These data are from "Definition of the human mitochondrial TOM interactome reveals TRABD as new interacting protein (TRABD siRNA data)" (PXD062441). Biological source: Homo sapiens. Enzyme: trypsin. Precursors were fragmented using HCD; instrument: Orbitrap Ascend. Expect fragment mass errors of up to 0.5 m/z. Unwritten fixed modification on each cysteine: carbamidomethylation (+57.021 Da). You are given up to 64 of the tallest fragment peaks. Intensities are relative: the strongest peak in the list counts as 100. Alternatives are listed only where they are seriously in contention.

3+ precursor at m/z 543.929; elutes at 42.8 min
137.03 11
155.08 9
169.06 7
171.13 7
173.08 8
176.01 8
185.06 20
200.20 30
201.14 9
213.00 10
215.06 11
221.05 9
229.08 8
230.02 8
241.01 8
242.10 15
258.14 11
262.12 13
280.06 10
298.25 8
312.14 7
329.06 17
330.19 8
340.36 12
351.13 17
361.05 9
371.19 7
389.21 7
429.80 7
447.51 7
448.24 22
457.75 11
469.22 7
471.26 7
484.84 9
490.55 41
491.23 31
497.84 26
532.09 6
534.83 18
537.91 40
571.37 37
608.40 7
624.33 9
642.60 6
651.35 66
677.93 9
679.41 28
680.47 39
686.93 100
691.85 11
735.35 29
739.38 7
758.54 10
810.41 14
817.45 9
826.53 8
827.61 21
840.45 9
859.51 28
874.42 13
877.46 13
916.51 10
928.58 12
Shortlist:
1. CPACFVGTITGDR[+10.0083]R[+10.0083] 0.99
Mods: a heavy SILAC label on R13 and a heavy SILAC label on R14
Formula: C54[13C]12H108N14[15N]8O21S2
Monoisotopic mass: 1628.7666 Da
Matched intensity: 44%
Cleavages seen: 9 of 13
Protein match: Phosphoribosylformylglycinamidine synthase (PFAS, O15067)
Protein's organism: Homo sapiens
Measured neutral mass: 1628.765 Da
Stretches of unproven order: V6-I9, G11-D12
Assignments:
m/z 185.06: y1
m/z 258.14: b2
m/z 262.12: y4(2+)
m/z 329.06: b3
m/z 351.13: y2
m/z 448.24: y8(2+) or y3-18
m/z 490.55: y13(3+)
m/z 497.84: y9(2+)
m/z 537.91: parent-18(3+)
m/z 571.37: y10(2+)
m/z 624.33: y5
m/z 651.35: y11(2+)
m/z 686.93: y12(2+)
m/z 735.35: y13(2+) or b6